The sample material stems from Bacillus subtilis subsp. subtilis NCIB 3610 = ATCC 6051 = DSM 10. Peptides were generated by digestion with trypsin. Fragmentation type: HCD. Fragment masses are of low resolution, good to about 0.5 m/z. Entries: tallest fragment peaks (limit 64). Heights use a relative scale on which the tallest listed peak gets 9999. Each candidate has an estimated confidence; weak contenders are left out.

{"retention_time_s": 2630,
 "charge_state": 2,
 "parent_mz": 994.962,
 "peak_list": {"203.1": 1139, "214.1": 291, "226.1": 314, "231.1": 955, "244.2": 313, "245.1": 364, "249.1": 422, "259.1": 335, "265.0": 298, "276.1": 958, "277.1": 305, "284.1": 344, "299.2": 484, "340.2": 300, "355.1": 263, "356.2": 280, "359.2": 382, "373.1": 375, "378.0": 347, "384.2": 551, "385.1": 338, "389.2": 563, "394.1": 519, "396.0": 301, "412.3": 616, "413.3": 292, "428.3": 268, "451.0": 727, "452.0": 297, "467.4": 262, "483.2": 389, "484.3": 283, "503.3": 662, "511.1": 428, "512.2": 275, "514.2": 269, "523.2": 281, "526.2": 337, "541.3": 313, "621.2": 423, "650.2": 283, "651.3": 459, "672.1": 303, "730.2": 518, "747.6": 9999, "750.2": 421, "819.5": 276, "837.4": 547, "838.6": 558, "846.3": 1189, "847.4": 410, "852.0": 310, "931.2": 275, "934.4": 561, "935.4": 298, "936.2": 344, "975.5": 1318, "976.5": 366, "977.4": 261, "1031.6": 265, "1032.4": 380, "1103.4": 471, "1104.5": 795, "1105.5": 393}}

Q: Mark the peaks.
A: 276.1 (y2 +TR), 389.2 (y3 +I), 503.3 (y4 +N), 747.6 (y6 +PF), 846.3 (y7 +V), 975.5 (y8 +E), 1104.5 (y9 +E), 231.1 (b2 +VM), 394.1 (b3 +Y), 259.1 (y2-NH3), 203.1 (a2), 847.4 (y7 13C), 976.5 (y8 13C), 1105.5 (y9 13C)

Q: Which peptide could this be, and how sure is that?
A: VMYTM(+15.99)ENEEVPFNITR
Probability correct: 0.98

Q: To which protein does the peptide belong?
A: GTPase Obg (obg, P20964), residues 347 to 362.